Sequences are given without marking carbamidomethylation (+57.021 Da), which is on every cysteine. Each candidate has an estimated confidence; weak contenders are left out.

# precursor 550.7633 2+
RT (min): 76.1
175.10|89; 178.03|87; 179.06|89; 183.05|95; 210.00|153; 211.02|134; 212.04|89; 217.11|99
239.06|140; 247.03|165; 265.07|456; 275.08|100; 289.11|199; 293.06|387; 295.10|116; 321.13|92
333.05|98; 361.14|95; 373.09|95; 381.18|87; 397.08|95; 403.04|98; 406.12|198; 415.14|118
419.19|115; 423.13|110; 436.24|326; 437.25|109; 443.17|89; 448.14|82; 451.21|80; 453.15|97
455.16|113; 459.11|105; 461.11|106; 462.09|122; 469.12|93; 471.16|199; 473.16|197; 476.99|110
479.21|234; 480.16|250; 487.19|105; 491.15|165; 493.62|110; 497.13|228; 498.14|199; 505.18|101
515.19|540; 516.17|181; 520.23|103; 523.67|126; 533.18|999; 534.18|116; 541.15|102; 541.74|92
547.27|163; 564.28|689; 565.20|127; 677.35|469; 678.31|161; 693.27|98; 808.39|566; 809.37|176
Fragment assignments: y(1) 175.10, y(2) 289.11, y(3) 436.24, y(4) 564.28, y(5) 677.35, y(6) 808.39, b(2) 293.06, y(3)-NH3 419.19, y(4)-NH3 547.27, b(2)-H2O 275.08, b(3)-H2O 406.12, a(2) 265.07, p-H2O^2 541.74, y(3) iso1 437.25, y(4) iso1 565.20, y(5) iso1 678.31, y(6) iso1 809.37
Candidate peptides:
#1 EYMIQFNR: 99%
Modified residues: none | Theoretical neutral mass: 1099.5121 Da | Precursor mass error: -0.0 ppm | Explained intensity: 38% | Cleavages seen: 6 of 7 | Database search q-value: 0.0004 | Source protein: 3'-5' exoribonuclease HELZ2 (HELZ2, Q9BYK8) | Order not fixed by the main ion series: E1-Y2

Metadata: Sample: Homo sapiens. The proteins underwent trypsin digestion. The instrument in this experiment was Orbitrap Fusion Lumos; ions were fragmented by HCD. Fragments were measured at unit resolution, so match them within 0.5 m/z.